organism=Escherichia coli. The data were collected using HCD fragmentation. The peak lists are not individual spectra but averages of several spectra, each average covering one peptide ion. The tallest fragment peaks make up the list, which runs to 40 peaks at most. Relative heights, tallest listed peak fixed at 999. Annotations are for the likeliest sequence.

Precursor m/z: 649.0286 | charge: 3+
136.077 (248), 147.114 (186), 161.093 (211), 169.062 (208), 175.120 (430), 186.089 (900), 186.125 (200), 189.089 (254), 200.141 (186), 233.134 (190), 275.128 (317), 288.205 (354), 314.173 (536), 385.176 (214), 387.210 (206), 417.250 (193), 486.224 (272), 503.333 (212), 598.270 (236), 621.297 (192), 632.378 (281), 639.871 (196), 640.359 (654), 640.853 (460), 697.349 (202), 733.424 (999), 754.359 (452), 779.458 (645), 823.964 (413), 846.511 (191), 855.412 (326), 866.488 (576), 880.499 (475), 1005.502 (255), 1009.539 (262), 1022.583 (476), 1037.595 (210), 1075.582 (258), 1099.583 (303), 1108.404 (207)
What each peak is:
mz,ion
147.11,y1
169.06,b2-NH3
186.09,b2
503.33,y4
632.38,y5
733.42,y6
823.96,y15^2
846.51,y7
880.50,y16^2
1075.58,y9
1099.58,b11
Top hit: ANLSGKVTVNDITETVRK - 0.90
Modifications: none | Formula: C82H145N25O29 | Theoretical neutral mass: 1944.0640 Da | Protein match: 2',3'-cyclic-nucleotide 2'-phosphodiesterase/3'-nucleotidase (cpdB, P08331) | Species: Escherichia coli